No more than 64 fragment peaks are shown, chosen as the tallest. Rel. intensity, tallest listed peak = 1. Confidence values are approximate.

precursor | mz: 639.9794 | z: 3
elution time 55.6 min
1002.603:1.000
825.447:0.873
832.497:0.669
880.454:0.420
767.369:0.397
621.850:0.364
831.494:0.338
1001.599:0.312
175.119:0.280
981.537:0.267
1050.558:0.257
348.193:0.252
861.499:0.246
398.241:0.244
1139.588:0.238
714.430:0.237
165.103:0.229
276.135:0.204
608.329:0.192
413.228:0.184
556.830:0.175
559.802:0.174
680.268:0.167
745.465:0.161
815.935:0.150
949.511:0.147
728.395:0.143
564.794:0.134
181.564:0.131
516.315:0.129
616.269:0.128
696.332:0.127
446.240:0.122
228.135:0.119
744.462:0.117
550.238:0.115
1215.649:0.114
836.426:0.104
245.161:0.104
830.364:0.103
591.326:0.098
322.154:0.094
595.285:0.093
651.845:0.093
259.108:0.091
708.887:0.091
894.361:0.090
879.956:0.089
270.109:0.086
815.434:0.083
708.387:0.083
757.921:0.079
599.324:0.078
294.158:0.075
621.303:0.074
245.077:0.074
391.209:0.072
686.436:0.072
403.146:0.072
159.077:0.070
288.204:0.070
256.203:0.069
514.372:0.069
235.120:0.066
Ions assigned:
175.119 → y(1) +R
322.154 → y(2) +M[+15.9949]
680.268 → y(5) +NED
894.361 → y(7) +DV
714.430 → b(6)
861.499 → b(7) +F
1139.588 → b(9) +YD
616.269 → y(5)-CH4SO
830.364 → y(7)-CH4SO
686.436 → a(6)
Possible sequences:
1) FIRPTVFYDVNEDM[+15.9949]R - 90%
Chemical formula: C86H128N22O26S
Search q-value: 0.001
Species: Saccharomyces cerevisiae
Observed mass: 1916.916 Da

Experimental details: The sample comes from Saccharomyces cerevisiae. The study measures how much alanine is wrongly incorporated into yeast proteins when cells express one of 57 alanine tRNAs with altered anticodons. Each strain carries a single-copy plasmid with one tRNA variant under doxycycline induction, and the proteome is analysed by LC-MS/MS to detect substitutions of the codon-specified amino acid by alanine. Sample conditions: material: cells; medium: medium lacking leucine and uracil. Enzyme used for proteolysis: trypsin. Instrument used: Orbitrap Eclipse. Fragmentation used: HCD.